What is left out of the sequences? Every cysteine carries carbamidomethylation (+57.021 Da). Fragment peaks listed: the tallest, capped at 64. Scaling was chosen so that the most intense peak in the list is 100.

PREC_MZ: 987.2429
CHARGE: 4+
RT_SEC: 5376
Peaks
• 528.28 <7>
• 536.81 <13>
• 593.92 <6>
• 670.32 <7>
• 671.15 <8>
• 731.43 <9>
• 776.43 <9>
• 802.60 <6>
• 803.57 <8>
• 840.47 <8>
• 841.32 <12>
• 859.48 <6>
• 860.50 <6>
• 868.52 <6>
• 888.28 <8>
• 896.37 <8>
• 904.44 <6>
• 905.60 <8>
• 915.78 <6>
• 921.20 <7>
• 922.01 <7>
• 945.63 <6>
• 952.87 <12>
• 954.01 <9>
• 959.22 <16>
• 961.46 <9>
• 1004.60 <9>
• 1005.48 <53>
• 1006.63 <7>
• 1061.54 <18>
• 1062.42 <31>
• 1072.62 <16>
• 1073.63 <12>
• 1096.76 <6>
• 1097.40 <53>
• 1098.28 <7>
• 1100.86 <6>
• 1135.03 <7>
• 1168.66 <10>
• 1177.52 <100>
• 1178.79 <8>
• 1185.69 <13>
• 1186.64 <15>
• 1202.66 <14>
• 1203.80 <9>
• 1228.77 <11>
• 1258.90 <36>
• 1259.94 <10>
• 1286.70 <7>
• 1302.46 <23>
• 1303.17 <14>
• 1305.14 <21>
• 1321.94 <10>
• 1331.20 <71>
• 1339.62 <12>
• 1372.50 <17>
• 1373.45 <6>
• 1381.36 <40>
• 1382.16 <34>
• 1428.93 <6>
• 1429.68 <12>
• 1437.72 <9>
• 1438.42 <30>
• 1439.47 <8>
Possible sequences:
* VFRQTVAGNVLTGSYCALSNQGALVHPRTSIQEQDE (very high)
Chemical formula: C168H269N51O57S; Mass error: -0.4 ppm; Intensity explained: 47%; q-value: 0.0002; Protein: Eukaryotic translation initiation factor 6 (tif6, O94476); Precursor neutral mass: 3944.942 Da
Peak labels: 1177.52 -> y21++ | 1097.40 -> y20++ | 1005.48 -> y18++ | 1381.36 -> y25++ | 1258.90 -> y22++ | 1302.46 -> y23++ | 1072.62 -> b10 | 1202.66 -> y10 | 536.81 -> b10++ | 1185.69 -> b11 | 1339.62 -> y11 | 1073.63 -> b10 13C | 1228.77 -> b34+++ | 776.43 -> y13++ | 731.43 -> b6 | 1437.72 -> y26++ | 1203.80 -> y10 13C | 840.47 -> y15++ | 1286.70 -> b12 | 859.48 -> b8 | 802.60 -> b7

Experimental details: Source species: Schizosaccharomyces pombe OY26. Sample conditions: strain: oy26; material: whole cell lysate; extract: in-gel digest with GluC. Proteins were proteolysed with Glu-C. The peptide ions were fragmented by CID; the mass spectrometer was LTQ Orbitrap Elite. Expect fragment mass errors of up to 0.5 m/z.